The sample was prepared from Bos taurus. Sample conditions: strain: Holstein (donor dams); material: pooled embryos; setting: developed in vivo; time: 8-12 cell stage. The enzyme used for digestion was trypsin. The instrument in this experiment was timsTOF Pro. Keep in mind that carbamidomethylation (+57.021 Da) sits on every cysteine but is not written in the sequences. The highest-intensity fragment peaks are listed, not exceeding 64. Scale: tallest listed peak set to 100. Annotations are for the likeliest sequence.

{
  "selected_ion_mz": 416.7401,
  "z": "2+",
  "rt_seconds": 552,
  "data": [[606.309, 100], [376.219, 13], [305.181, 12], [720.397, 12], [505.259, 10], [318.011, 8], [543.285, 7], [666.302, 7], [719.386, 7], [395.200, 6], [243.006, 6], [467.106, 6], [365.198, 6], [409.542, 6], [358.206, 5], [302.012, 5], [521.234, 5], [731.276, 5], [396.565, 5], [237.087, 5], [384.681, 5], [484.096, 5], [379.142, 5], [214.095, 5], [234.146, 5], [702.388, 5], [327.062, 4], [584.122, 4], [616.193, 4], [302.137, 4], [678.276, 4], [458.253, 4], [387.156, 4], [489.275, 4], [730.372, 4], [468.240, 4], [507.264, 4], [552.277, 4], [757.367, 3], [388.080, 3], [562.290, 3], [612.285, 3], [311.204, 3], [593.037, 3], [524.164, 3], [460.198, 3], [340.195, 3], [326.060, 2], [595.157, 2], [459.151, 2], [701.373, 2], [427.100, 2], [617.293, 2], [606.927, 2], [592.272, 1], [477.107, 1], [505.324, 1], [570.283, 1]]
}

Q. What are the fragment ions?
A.
y2 234.146
y3 305.181
y4-H2O 358.206
y4 376.219
y5 505.259
y6 606.309
y7-H2O 701.373
y7 719.386

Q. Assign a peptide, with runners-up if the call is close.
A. LITEAASK, very strong, 99%

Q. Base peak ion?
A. The ion observed at m/z 606.309 is y6. It represents the last 6 residues (TEAASK), charge 1+.